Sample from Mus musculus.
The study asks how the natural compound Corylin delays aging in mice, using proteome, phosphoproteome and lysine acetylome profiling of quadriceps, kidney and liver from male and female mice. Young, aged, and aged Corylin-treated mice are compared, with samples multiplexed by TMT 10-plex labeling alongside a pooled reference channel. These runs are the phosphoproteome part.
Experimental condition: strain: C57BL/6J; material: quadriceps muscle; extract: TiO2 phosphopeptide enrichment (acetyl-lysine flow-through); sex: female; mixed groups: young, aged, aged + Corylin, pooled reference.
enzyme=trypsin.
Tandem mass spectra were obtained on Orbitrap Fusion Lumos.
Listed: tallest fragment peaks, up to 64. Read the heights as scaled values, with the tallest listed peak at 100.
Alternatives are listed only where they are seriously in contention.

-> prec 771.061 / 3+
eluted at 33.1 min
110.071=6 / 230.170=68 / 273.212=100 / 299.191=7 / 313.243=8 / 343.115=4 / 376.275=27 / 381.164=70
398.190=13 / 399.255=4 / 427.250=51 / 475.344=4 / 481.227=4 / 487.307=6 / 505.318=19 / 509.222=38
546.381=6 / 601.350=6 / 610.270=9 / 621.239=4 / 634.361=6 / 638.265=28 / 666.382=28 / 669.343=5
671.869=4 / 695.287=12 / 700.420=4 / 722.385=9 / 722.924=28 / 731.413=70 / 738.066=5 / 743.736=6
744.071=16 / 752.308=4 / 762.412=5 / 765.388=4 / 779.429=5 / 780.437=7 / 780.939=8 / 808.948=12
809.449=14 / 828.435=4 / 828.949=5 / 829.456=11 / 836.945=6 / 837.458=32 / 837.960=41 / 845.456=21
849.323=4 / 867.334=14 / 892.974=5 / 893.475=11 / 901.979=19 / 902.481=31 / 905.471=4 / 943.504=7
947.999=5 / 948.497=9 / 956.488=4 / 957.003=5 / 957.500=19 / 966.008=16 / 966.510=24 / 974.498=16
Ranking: {"[TMT6plex]-C[Trioxidation]QEGGDIK[TMT6plex]ENPEEK[TMT6plex]": "very likely, 90%"}
PTMs: a TMT 6/10/11-plex tag on the N-terminus, trioxidation on C1, a TMT 6/10/11-plex tag on K8 and a TMT 6/10/11-plex tag on K14
Formula: C87[13C]12H162N21[15N]3O36S
Calculated monoisotopic mass: 2310.1618 Da
Matched intensity: 71%
Bonds covered: 13 of 13
Order not shown by the fragments: none
Peak annotations: y4 (731.413), b1 (381.164), whole tag (230.170), y11 2+ isotope (837.960), b2 (509.222), y11 2+ (837.458), y12 2+ isotope (902.481), y7 2+ (666.382), b3 (638.265), y8 2+ (722.924), y1 (376.275), y13 2+ isotope (966.510), y5 (845.456), y12 2+ (901.979), y2 (505.318), y13-NH3 2+ (957.500), y13 2+ (966.008), y6 (974.498), b6 (867.334), y10 2+ isotope (809.449), y10 2+ (808.948), b4 (695.287), y12-H2O 2+ isotope (893.475), a3 (610.270), y9 2+ isotope (780.939), y9 2+ (780.437), y3 (634.361), y2-H2O (487.307), int. K[TMT6plex]EN (601.350), y12-H2O 2+ (892.974), y11-NH3 2+ (828.949), b8 2+ (669.343), y13-H2O 2+ (957.003), y6-H2O (956.488), y5-NH3 (828.435), b5 (752.308), b6-H2O (849.323), a2 (481.227), p-NH3 3+ (765.388), b3-NH3 (621.239)